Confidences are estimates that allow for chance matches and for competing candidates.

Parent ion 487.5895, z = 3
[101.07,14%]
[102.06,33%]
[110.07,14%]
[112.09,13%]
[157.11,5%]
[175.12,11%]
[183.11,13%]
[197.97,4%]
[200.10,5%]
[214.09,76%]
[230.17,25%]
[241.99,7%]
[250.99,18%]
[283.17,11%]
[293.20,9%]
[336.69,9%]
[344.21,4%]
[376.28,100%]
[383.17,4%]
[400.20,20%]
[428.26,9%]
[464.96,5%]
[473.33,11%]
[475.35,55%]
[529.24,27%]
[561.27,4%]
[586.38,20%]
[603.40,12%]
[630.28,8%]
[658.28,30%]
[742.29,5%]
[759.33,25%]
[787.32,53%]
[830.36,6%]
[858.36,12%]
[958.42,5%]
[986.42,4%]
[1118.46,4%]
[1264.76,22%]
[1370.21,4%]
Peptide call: RQDEEEAQVK(+229.16) (0.99)
PTMs: a TMT 6/10/11-plex tag on K10
Monoisotopic mass: 1459.7470 Da
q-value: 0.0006
From protein: mRNA export factor GLE1 (GLE1, Q53GS7)
Position in protein: 338-347
Neutral mass: 1459.747 Da
Stretches of unproven order: R1-D3
What each peak is:
- y1, 376.28
- y2, 475.35
- y3, 603.40
- b3, 400.20
- b4, 529.24
- b5, 658.28
- b6, 787.32
- b7, 858.36
- b8, 986.42
- y3-NH3, 586.38
- b3-NH3, 383.17
- a5, 630.28
- a6, 759.33
- a7, 830.36
- a8, 958.42
- AQ internal, 200.10
- imm. Q, 101.07
- imm. E, 102.06
- imm. R-NH3, 112.09
- whole tag, 230.17

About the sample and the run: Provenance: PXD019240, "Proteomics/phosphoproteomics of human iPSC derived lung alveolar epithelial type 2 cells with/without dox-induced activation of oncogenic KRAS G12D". Taxonomy: Homo sapiens. Experimental condition: strain: iPSC line with NKX2-1 GFP and SFTPC tdTomato reporters; material: iPSC-derived alveolar epithelial type 2 cells; genotype: doxycycline-inducible KRAS G12D in AAVS1; extract: whole proteome; tmt mix: doxycycline vs vehicle. The proteins had been digested by trypsin. The instrument in this experiment was Q Exactive HF-X. Fragment m/z values are singly charged equivalents where a charge could be assigned, and as recorded otherwise.